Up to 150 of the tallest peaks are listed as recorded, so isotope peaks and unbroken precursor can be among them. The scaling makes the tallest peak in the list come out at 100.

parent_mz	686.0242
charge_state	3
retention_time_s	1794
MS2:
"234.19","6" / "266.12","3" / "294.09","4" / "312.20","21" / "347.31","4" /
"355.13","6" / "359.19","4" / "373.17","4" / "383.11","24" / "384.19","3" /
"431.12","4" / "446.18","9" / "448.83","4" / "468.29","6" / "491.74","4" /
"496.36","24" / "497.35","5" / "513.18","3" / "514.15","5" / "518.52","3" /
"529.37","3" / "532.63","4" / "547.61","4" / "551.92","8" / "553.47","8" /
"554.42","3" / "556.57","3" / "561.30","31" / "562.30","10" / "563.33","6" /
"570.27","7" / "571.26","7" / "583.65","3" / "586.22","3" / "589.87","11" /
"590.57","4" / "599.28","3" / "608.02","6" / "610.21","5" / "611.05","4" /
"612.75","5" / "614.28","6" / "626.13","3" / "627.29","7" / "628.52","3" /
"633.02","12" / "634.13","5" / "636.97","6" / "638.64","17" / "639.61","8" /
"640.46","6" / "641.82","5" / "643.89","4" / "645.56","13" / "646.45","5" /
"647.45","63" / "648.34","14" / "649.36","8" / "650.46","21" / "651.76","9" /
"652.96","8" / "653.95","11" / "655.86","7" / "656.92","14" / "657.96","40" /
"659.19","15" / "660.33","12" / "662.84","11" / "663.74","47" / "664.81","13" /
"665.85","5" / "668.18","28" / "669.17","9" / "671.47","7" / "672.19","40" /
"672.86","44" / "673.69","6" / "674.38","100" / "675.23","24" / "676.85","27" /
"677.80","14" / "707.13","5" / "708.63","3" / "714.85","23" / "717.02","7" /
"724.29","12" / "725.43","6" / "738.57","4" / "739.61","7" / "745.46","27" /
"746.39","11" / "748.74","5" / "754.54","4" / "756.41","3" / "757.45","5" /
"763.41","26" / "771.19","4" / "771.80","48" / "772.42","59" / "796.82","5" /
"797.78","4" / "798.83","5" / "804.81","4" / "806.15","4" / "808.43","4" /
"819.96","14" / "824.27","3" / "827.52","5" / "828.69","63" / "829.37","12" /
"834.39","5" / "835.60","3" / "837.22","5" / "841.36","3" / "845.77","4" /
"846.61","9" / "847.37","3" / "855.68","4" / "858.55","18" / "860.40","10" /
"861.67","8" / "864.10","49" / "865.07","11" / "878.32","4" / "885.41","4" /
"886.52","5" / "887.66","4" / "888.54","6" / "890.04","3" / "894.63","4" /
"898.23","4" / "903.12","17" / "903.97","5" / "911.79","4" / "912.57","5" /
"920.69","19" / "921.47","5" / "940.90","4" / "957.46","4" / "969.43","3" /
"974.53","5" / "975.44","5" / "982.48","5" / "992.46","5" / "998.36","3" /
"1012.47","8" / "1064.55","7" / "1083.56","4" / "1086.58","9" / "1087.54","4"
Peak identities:
m/z 234.19: y2
m/z 312.20: b3-H2O
m/z 347.31: y3
m/z 383.11: b4-H2O
m/z 384.19: b4-H2O+i
m/z 446.18: y4
m/z 496.36: b5-H2O
m/z 497.35: b5-H2O+i
m/z 561.30: y5
m/z 562.30: y5+i
m/z 589.87: b11-H2O(2+)
m/z 647.45: b12-H2O(2+)
m/z 657.96: y12(2+)
m/z 674.38: y6
m/z 675.23: y6+i
m/z 714.85: y13(2+)
m/z 724.29: b7-H2O
m/z 725.43: b7-H2O+i
m/z 745.46: y7
m/z 746.39: y7+i
m/z 771.80: y14(2+)
m/z 828.69: y15(2+)
m/z 846.61: b16-H2O(2+)
m/z 860.40: y8
m/z 864.10: y16(2+)
m/z 903.12: b17-H2O(2+)
m/z 920.69: y17(2+)
m/z 974.53: y9
Leading candidate: ESIALNNPDKNDALDVLSK
P(correct): 99%
Runners-up: none in contention
Mods: none; Precursor error: +1.1 ppm; Measured neutral mass: 2055.051 Da; Order not shown by the fragments: E1-S2, P8-K10, S18-K19

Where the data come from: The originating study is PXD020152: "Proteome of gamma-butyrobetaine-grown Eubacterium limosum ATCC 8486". The sample comes from Eubacterium limosum. The digesting enzyme was trypsin. Mass spectrometer: Orbitrap Fusion. The fragment scans are low resolution (about ±0.5 m/z).